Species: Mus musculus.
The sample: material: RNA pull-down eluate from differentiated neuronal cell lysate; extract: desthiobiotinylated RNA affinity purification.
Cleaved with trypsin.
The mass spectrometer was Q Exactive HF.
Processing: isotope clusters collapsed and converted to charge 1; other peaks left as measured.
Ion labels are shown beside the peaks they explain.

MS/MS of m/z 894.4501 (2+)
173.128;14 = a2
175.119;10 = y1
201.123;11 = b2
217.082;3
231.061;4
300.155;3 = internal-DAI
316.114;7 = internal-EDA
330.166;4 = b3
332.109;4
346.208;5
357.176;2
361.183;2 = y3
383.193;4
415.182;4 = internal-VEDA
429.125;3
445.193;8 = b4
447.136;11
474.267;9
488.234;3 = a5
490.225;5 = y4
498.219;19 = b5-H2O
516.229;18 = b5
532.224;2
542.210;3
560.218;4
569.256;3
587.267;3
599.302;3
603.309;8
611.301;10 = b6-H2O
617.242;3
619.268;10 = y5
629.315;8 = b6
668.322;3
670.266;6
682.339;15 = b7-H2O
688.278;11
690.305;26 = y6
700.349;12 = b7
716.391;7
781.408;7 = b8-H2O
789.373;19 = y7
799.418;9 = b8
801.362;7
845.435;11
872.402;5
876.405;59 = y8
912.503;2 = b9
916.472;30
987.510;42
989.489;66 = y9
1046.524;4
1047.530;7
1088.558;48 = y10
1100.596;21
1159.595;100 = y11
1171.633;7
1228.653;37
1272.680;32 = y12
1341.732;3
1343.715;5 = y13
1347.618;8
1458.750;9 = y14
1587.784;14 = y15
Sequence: TVEDAIAVLSVAEEADR
Estimated probability: 90%
Formula: C75H126N20O30
Precursor error: -5.2 ppm
Intensity explained: 66%
Cleavages seen: 14 of 16
Taxon: Mus musculus